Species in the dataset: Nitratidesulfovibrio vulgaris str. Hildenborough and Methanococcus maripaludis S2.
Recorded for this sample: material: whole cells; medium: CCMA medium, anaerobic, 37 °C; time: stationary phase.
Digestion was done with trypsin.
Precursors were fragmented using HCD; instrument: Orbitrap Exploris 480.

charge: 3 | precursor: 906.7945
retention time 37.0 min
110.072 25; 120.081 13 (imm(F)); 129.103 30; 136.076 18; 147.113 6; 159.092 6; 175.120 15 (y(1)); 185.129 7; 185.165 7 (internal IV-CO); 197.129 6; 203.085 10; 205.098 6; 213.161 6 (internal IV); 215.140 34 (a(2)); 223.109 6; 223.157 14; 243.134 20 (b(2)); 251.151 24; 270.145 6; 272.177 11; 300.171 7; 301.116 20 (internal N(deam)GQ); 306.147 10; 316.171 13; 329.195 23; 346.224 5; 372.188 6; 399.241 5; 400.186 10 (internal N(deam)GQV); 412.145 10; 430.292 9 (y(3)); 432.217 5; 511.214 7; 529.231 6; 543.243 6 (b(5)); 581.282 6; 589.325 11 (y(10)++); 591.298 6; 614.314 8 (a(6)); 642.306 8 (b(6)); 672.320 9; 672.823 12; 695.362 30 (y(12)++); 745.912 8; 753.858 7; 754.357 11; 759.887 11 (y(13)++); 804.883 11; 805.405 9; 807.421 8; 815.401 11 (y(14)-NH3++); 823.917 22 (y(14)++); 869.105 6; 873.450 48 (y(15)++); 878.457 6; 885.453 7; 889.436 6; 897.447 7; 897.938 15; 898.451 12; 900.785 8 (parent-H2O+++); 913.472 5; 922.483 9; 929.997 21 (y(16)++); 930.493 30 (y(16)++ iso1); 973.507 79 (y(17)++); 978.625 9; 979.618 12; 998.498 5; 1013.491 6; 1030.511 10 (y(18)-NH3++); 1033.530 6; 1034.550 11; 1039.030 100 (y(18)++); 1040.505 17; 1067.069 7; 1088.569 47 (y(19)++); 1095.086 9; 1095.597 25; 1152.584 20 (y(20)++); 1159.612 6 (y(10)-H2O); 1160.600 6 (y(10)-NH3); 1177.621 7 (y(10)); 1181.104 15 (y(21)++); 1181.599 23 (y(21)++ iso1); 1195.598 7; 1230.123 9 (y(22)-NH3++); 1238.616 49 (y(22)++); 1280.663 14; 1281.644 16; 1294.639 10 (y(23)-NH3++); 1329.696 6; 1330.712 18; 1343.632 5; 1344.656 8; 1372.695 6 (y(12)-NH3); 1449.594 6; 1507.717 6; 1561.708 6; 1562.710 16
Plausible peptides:
1. LEN(deam)GQVMSIVQEPDEVFTVGDRVR [probable, 95%]
Molecular formula: C116H188N32O41S; Calculated monoisotopic mass: 2717.3330 Da; Explained intensity: 53%; Backbone bonds with an ion: 14 of 23; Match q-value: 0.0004; Species: Nitratidesulfovibrio vulgaris; Precursor neutral mass: 2717.362 Da; Residues the ladder does not order: L1-E2, P13-D14, E15-D21, R22-V23